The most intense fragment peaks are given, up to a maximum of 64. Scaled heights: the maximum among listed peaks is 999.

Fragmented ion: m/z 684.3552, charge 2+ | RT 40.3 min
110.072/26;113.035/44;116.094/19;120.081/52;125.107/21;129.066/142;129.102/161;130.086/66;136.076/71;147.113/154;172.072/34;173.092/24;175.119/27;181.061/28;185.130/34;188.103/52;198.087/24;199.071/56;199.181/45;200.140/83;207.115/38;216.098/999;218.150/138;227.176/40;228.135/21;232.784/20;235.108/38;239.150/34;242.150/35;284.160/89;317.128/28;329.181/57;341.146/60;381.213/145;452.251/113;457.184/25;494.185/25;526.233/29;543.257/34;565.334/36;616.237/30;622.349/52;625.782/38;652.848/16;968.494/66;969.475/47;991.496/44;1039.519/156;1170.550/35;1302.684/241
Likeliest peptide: TNIATNMGIAYAK
Confidence: confident, 99%
PTMs: none
Chemical formula: C59H98N16O19S
Theoretical neutral mass: 1366.6915 Da
Intensity explained: 69%
Precursor neutral mass: 1366.696 Da
Residues whose order the peaks leave open: T1-N2, T5-M7
What each peak is:
| m/z | ion |
|---|---|
| 216.098 | b2+ |
| 129.102 | y1-H2O+ |
| 1039.519 | y10+ |
| 147.113 | y1+ |
| 381.213 | y3+ |
| 218.150 | y2+ |
| 452.251 | y4+ |
| 200.140 | y2-H2O+ |
| 136.076 | imm Y |
| 968.494 | y9+ |
| 130.086 | y1-NH3+ |
| 329.181 | b3+ |
| 199.071 | b2-NH3+ |
| 188.103 | a2+ |
| 622.349 | y6+ |
| 969.475 | b10-H2O+ |
| 235.108 | int AY |
| 207.115 | int AY-CO |
| 565.334 | y5+ |
| 242.150 | int GIA |
| 185.130 | int IA |
| 173.092 | int AT |
| 198.087 | b2-H2O+ |
| 228.135 | int NI |

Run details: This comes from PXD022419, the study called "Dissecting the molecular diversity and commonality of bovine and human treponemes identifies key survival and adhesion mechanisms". Sample conditions: organism: Treponema pedis; material: cell pellet. Proteins were digested with trypsin. Instrument for these spectra: Q Exactive.